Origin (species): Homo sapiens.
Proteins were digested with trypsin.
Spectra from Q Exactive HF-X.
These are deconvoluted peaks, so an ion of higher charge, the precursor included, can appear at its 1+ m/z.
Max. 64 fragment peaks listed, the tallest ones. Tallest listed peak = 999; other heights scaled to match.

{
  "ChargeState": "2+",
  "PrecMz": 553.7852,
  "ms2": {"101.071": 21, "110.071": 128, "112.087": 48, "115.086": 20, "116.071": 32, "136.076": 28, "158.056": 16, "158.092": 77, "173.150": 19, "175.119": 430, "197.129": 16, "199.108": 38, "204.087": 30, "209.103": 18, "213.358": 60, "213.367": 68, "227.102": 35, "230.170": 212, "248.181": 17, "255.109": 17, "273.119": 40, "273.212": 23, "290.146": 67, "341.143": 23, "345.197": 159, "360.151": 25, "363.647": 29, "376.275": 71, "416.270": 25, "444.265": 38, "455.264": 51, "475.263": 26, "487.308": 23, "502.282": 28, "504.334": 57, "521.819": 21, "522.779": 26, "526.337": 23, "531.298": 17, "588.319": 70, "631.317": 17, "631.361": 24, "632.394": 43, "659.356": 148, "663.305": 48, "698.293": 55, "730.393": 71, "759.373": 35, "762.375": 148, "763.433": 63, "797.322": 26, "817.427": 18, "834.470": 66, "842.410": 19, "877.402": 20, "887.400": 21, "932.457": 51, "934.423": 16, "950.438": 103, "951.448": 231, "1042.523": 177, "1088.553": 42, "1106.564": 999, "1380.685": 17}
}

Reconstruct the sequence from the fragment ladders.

The neutral mass is 1105.556 Da for the 2+ precursor at m/z 553.7852.

Take water plus a proton (19.018) as the start and read the y series from the C-terminus:
y1 175.119: +156.101 = R
y2 290.146: +115.027 = D
y? 663.305: +373.159 = residues left unassigned
y? 762.375: +99.070 = V
From the last y ion to the intact peptide (MH+): 344.19 = D with the terminal +229.16

The b ions, taken from the N-terminus, build up from a proton (1.007):
b1 345.197: +344.190 = D with the terminal +229.16
b2 444.265: +99.068 = V
b3 531.298: +87.033 = S
b4 588.319: +57.021 = G
b5 659.356: +71.037 = A
b6 730.393: +71.037 = A
b7 817.427: +87.034 = S
b8 932.457: +115.030 = D
MH+ less water exceeds the last b ion by 156.10, corresponding to R

Answer: the peptide is [TMT6plex]-DVSGAASDR, with calculated mass 1105.557 Da.

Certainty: 99%
Labelled peaks: imm. R-NH3 at 112.087, y1-NH3 at 158.092, y1 at 175.119, tag ion at 230.170, y2-NH3 at 273.119, y2 at 290.146, b1 at 345.197, y3-NH3 at 360.151, a2 at 416.270, b2 at 444.265, b3 at 531.298, b4 at 588.319, a5 at 631.361, b5 at 659.356, y7 at 663.305, b6 at 730.393, y8 at 762.375, b7 at 817.427, b8 at 932.457, precursor at 1106.564